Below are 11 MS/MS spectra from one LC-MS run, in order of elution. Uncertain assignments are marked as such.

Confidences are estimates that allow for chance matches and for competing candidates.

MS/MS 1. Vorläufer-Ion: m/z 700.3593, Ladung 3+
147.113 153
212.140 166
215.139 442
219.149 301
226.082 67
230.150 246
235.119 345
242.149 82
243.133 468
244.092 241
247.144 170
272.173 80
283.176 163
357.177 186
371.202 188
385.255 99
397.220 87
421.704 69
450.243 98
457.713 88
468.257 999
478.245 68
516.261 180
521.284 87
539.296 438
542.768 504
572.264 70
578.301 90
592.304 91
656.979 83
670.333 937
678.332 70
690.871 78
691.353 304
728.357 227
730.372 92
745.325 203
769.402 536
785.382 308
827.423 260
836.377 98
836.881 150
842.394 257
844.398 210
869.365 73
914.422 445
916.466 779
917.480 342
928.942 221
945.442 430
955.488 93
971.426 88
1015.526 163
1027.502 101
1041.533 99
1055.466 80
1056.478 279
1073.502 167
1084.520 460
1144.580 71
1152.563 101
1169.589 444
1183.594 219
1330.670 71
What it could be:
1. IENPK(+57.02)TSQEVFVMAPHSK - leaning, 70%
2. none of these - doubtful, 30%
Fragment assignments:
468.26: y4
670.33: y6
916.47: y8
769.40: y7
542.77: b9(2+)
243.13: b2
1084.52: b9
215.14: a2
539.30: y5
235.12: int(PH)
219.15: int(VF-CO)
827.42: b7
244.09: int(EN)
728.36: int(PK(+57.02)TSQE)
1183.59: b10
371.20: y3
357.18: b3
247.14: int(VF)
283.18: int(PK(+57.02))
1015.53: y9
147.11: y1
450.24: y4-H2O
955.49: b8
592.30: b10(2+)
397.22: int(NPK(+57.02))
521.28: y5-H2O
1330.67: b11
1144.58: y10
478.25: b8(2+)
226.08: int(EN-H2O)

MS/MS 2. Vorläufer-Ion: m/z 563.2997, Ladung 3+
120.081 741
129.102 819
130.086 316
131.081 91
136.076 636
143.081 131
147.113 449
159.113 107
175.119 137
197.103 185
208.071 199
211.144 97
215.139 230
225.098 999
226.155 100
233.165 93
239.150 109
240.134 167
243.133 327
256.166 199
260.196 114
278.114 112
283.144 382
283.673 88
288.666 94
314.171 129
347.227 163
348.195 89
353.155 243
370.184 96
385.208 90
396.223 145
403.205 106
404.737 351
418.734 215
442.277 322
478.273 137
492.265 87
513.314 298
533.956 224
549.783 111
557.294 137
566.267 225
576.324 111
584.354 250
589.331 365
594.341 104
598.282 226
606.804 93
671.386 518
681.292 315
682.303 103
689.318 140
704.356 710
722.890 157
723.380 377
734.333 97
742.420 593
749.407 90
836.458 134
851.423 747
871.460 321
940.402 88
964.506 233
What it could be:
1. TVLGSSKYFPEHPPK isolated at M+1 - doubtful, 20%
2. GASVIRMLHQYIGDK - doubtful, 5%
3. none of these - leaning, 75%
The evidence is split between these peptides.
Fragment assignments (first sequence):
129.10: y1-H2O
120.08: imm F
136.08: imm Y
147.11: y1
130.09: y1-NH3
418.73: b8(2+)
478.27: y4
557.29: p-NH3(3+)
836.46: b8
226.16: y2-H2O
606.80: y10-NH3(2+)
492.27: b9(2+)

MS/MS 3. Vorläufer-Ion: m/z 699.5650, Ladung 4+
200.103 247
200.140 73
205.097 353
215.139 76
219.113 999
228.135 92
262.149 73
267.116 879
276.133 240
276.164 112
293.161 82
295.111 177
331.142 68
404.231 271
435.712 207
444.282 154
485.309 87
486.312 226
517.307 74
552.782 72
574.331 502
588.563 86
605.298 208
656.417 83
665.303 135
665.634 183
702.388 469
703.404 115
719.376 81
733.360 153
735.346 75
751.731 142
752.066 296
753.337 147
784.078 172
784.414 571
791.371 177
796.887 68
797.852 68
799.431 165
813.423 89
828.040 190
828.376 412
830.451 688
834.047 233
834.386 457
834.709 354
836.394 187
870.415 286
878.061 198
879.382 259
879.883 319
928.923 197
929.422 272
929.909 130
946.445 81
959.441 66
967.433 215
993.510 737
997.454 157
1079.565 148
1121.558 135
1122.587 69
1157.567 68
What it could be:
1. YMELYTHVYNYC(+57.02)TSVHQQSQSR isolated at M+1 - confident, 99%
Bond coverage: 11 of 21; Protein: Cullin-1 (NEMVEDRAFT_v1g189228, A7SFF7); Order not fixed by the main ion series: Y1-M2, E3-L4, Y5-T6, N10-C12, T13-V15, Q18-Q20, S21-R22
Fragment assignments:
267.12: a2
834.39: y20(3+)+i
879.88: y14(2+)+i
870.42: y7
929.42: y15(2+)+i
879.38: y14(2+)
834.05: y20(3+)
605.30: y5
435.71: y7(2+)
928.92: y15(2+)
665.63: y16(3+)+i
295.11: b2
997.45: y16(2+)
733.36: y6
753.34: y18(3+)
665.30: y16(3+)
262.15: y2
1157.57: y10
797.85: y13(2+)

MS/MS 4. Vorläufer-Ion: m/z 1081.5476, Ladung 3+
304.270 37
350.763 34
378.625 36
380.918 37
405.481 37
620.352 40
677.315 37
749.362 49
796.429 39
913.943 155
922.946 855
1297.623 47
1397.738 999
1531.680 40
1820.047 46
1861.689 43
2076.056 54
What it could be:
1. VIKEENLRDVSNPSTLAC(+57.02)LNAMLHHHSR isolated at M+1 - tentative, 55%
2. none of these - tentative, 45%
Fragment assignments:
1397.74: b12
922.95: y16(2+)
913.94: y16-H2O(2+)

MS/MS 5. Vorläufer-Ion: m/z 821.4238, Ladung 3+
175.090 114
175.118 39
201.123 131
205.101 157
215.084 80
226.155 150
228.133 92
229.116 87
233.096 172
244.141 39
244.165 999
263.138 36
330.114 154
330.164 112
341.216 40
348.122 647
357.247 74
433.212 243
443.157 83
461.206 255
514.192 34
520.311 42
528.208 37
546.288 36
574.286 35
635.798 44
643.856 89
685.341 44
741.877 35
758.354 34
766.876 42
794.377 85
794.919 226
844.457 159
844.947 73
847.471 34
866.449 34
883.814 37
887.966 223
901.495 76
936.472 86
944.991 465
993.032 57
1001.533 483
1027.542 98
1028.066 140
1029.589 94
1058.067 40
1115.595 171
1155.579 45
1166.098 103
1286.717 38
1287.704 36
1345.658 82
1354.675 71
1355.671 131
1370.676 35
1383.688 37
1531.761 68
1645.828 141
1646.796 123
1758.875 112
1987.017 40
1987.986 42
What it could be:
1. MTDILNSVSSQRPADVEVYIPK - leaning, 75%
2. none of these - doubtful, 25%
Fragment assignments:
244.17: y2
348.12: b3
1001.53: y18(2+)
944.99: y17(2+)
461.21: b4
433.21: a4
794.92: y14(2+)
887.97: y16(2+)
233.10: b2
1115.60: y20(2+)
844.46: y15(2+)
205.10: a2
330.11: b3-H2O
226.16: y2-H2O
201.12: int(DI-CO)
330.16: int(TDI)
1166.10: y21(2+)
228.13: int(LN)
643.86: y11(2+)
229.12: int(DI)
936.47: y17-NH3(2+)
215.08: b2-H2O
357.25: y3
993.03: y18-NH3(2+)
520.31: y4
341.22: int(ILN)
1058.07: y19(2+)
1286.72: y11
263.14: int(VY)
741.88: b14-H2O(2+)
574.29: b5

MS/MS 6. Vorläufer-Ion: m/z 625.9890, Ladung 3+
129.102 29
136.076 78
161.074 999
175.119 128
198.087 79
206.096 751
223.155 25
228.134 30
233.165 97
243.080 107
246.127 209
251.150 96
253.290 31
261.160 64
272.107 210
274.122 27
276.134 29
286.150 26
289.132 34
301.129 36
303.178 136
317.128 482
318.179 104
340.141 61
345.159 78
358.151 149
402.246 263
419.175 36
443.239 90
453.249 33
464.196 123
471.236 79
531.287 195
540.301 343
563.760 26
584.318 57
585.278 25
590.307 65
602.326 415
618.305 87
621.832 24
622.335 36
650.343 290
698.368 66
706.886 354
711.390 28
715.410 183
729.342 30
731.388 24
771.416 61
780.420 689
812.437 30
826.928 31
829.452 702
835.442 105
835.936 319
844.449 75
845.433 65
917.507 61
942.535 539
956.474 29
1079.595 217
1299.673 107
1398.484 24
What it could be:
1. (+57.02)-MQFLGYHLNIAEVGAR - fairly confident, 85%
2. M(+57.02)QFLGYHLNIAEVGAR - doubtful, 5%
The site of the modification is ambiguous.
Bond coverage: 14 of 15; Protein: Vitellogenin (NEMVEDRAFT_v1g205229, A7S177); Order not fixed by the main ion series: G14-A15
Fragment assignments (first sequence):
161.07: a1
829.45: y8
780.42: y14(2+)
942.54: y9
317.13: b2
602.33: y6
706.89: y13(2+)
540.30: y10(2+)
835.94: y15-NH3(2+)
650.34: y12(2+)
402.25: y4
1079.60: y10
531.29: y5
715.41: y7
358.15: int(GYH)
303.18: y3
175.12: y1
464.20: b3
1299.67: y12
835.44: y15-H2O(2+)
318.18: int(FLG)
233.17: int(FL-CO)
251.15: int(HL)
471.24: int(LGYH)
136.08: imm Y
844.45: y15(2+)
698.37: y13-NH3(2+)
261.16: int(FL)
771.42: y14-H2O(2+)
584.32: y6-H2O
622.34: y11(2+)+i
301.13: int(YH)
289.13: a2
228.13: int(LN)
729.34: b12-NH3(2+)
276.13: int(QF)
286.15: y3-NH3
223.16: int(HL-CO)
621.83: y11(2+)

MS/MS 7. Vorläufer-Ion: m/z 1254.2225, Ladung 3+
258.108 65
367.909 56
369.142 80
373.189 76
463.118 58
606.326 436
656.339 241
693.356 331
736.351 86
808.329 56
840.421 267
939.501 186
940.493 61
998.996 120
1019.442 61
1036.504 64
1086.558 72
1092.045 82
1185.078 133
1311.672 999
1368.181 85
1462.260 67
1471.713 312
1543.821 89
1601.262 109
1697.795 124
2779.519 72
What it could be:
1. VDDDDDEEEQITKEQEEQLC(+57.02)PQFVFSPQFSK isolated at M+1 - tentative, 60%
2. none of these - tentative, 40%
Fragment assignments:
1311.67: y11
606.33: y5
693.36: y6
1471.71: y12
840.42: y7
656.34: y11(2+)
939.50: y8
736.35: y12(2+)
373.19: int(PQF)
1086.56: y9
258.11: int(EQ)

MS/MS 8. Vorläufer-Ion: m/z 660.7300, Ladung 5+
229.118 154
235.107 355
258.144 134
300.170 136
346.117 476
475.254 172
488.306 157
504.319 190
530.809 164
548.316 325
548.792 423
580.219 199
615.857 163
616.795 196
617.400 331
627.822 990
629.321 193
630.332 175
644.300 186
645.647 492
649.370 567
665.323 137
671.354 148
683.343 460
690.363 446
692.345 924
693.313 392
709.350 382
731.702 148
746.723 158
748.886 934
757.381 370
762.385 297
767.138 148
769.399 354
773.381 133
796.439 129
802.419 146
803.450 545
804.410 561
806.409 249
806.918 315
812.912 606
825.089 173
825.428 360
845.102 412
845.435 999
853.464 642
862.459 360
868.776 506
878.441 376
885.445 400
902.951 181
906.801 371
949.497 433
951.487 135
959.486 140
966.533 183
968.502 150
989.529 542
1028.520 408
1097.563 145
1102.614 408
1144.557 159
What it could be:
1. AYC(+57.02)GQLAVELHHLSDENEKLWLSDLVEK isolated at M+3 - tentative, 55%
2. AYC(+57.02)GQLAVELHHLSDEN(+0.98)EKLWLSDLVEK isolated at M+2 - doubtful, 35%
Either deamidation, or the instrument picked a heavier isotope.
Protein: Dehydrogenase E1 component domain-containing protein (NEMVEDRAFT_v1g145936, A7T4U0)
Fragment assignments (first sequence):
845.44: y21(3+)+i
803.45: y7
989.53: y8
868.78: y22(3+)
346.12: int(C(+57.02)GQ)
690.36: y6
845.10: y21(3+)
1102.61: y9
235.11: b2
580.22: b5
902.95: y15(2+)
615.86: y10(2+)
488.31: y4
959.49: y16(2+)
258.14: y2-H2O

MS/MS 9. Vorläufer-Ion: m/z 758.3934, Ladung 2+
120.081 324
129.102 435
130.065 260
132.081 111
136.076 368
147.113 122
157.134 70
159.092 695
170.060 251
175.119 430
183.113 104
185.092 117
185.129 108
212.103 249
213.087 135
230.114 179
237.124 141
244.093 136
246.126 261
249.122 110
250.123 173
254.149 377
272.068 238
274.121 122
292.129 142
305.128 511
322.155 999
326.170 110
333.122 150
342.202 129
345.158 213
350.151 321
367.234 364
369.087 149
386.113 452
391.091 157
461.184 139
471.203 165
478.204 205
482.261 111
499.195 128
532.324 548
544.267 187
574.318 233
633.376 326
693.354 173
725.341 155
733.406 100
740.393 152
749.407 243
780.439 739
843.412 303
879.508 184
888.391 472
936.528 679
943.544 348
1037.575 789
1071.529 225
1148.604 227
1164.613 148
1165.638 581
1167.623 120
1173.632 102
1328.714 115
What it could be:
1. WYQTGVFTPFLR isolated at M+1 - confident, 99%
Bond coverage: 9 of 11; Protein: Glucosidase II subunit alpha (NEMVEDRAFT_v1g238696, A7RJ81); Order not fixed by the main ion series: P9-L11
Fragment assignments:
322.16: a2
1037.58: y9
780.44: y6
159.09: imm W
936.53: y8
1165.64: y10
532.32: y4
175.12: y1
136.08: imm Y
633.38: y5
120.08: imm F
350.15: b2
212.10: int(QT-H2O)
574.32: y10-H2O(2+)
1148.60: y10-NH3
478.20: b3
879.51: y7
230.11: int(QT)
292.13: int(YQ)
461.18: b3-NH3
1328.71: y11
249.12: int(FT)

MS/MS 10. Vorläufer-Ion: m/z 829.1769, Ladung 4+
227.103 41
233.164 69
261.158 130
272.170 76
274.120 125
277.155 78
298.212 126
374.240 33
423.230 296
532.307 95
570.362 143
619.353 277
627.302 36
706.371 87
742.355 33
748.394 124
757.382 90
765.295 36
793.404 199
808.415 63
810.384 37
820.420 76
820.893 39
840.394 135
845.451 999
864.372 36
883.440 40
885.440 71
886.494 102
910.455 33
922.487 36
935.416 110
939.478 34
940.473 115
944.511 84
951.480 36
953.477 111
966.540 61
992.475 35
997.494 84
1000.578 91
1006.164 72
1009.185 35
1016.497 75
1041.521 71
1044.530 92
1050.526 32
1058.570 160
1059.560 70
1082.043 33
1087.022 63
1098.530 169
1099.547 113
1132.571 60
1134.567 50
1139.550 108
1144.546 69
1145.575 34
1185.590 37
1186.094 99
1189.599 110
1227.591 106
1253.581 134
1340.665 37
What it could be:
1. LAIFSDKFQTGLDLEFNK(+57.02)MNVPESFLPR - doubtful, 30%
2. LAIFSDKFQTGLDLE(+57.02)FNKMNVPESFLPR - doubtful, 10%
3. none of these - tentative, 60%
The site of the modification is ambiguous.
Fragment assignments (first sequence):
845.45: y7
423.23: y7(2+)
619.35: y5
1058.57: y9
261.16: int(IF)
298.21: b3
748.39: y6
1189.60: y10
1186.09: b20(2+)+i
532.31: b5
1044.53: y17-H2O(2+)
944.51: y8
272.17: y2
1006.16: y25(3+)
1041.52: y9-NH3
233.16: int(IF-CO)
1132.57: y19(2+)
1134.57: b10-NH3
227.10: int(PE)
1185.59: b20(2+)
922.49: b8
939.48: y15(2+)
1082.04: y18(2+)

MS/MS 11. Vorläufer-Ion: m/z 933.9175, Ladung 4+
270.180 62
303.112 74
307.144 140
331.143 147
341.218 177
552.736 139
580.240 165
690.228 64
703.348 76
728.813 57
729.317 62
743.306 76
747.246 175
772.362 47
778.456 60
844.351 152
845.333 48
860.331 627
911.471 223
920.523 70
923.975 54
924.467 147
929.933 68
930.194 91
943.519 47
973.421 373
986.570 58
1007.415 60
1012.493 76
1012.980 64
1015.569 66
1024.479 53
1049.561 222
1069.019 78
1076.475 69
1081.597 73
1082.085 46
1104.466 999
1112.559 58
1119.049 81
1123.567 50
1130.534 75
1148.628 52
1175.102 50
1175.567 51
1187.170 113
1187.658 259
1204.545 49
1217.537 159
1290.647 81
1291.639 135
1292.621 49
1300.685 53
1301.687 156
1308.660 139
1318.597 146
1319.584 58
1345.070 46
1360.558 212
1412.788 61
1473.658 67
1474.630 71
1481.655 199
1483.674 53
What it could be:
1. HDNC(+57.02)YGIIQDSGIC(+57.02)GLSFNVYTLPYTYSADC(+57.02)K isolated at M+1 - fairly confident, 95%
Bond coverage: 16 of 31; Protein: Phospholipase A2-like central domain-containing protein (NEMVEDRAFT_v1g111416, A7SAU9); Order not fixed by the main ion series: H1-Y5, Q9-G12, C14-N19, S28-D30, C31-K32
Fragment assignments:
1104.47: y9
860.33: b7
973.42: b8
1360.56: b12
1481.66: y12
747.25: b6
580.24: y5
1217.54: y10
844.35: y7
331.14: int(GIC(+57.02))
1318.60: y11
307.14: y2
552.74: y9(2+)
743.31: y6
1076.48: b19(2+)
1473.66: b13
1012.98: y17-NH3(2+)
690.23: b5
729.32: b13-NH3(2+)+i
1007.42: y8
728.81: b13-NH3(2+)

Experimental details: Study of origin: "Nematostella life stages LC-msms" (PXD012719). The sample under study is from Nematostella vectensis. The digest was prepared with trypsin. The peptide ions were fragmented by HCD; the mass spectrometer was Q Exactive.